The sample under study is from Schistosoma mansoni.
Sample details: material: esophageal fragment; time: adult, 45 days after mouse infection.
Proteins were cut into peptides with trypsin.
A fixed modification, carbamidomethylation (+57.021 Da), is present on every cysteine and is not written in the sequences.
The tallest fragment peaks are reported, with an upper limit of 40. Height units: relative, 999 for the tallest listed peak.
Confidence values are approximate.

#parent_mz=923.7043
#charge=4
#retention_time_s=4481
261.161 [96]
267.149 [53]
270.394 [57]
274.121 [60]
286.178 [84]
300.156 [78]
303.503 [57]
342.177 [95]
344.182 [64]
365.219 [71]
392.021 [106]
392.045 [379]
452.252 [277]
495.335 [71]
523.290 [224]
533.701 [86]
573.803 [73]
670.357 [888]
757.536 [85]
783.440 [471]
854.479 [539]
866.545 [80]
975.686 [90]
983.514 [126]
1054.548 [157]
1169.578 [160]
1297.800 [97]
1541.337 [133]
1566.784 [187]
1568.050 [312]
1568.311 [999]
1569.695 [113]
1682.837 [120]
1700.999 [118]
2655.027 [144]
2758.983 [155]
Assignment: NLNADYNSHIDAVQNLTKDPDALDAEALFASFAK, 90%
PTMs: none
Chemical formula: C162H247N43O56
Calculated monoisotopic mass: 3690.7802 Da
Precursor error: +2.1 ppm
Intensity explained: 46%
Cleavages seen: 10 of 33
From protein: Ubiquitin associated protein 2 (A0A5K4F6F3)
Taxon: Schistosoma mansoni
Measured neutral mass: 3690.788 Da
Residues the ladder does not order: N1-N3, A4-L23, F32-K34
Peaks accounted for:
m/z 261.16: internal-LF
m/z 300.16: internal-IDA
m/z 342.18: b_3
m/z 365.22: y_3
m/z 452.25: y_4
m/z 523.29: y_5
m/z 670.36: y_6
m/z 783.44: y_7
m/z 854.48: y_8
m/z 983.51: y_9
m/z 1054.55: y_10
m/z 1169.58: y_11